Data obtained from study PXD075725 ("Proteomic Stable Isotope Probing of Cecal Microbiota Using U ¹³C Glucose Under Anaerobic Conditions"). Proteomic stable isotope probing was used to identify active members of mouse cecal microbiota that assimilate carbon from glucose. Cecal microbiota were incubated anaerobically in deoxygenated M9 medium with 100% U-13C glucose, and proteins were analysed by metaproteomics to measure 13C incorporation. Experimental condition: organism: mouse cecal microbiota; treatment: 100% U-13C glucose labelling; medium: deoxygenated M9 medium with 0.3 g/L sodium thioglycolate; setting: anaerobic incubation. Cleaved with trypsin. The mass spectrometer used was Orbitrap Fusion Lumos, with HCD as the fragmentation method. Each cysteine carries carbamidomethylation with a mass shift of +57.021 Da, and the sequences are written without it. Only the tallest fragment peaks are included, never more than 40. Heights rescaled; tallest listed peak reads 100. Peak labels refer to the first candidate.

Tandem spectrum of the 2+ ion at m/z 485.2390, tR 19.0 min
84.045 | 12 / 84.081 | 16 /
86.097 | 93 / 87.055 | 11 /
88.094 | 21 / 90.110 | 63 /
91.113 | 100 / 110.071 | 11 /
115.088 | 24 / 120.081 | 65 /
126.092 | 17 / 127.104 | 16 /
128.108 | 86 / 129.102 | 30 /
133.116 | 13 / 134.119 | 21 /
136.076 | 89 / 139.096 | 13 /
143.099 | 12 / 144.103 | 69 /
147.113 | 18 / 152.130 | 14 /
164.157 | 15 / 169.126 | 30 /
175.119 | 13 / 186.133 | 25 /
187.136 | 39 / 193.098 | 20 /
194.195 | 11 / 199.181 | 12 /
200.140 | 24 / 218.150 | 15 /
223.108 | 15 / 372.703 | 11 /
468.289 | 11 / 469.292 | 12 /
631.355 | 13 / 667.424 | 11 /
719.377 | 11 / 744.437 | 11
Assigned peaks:
147.113 → y1
218.150 → y2
719.377 → y7
129.102 → y1-H2O
200.140 → y2-H2O
223.108 → a2
84.045 → imm E-H2O
84.081 → imm K-NH3
136.076 → imm Y
Proposed sequence: YSVEAAMAK
Confidence: toss-up, 60%
Alternatives: none found
Measured neutral mass: 968.463 Da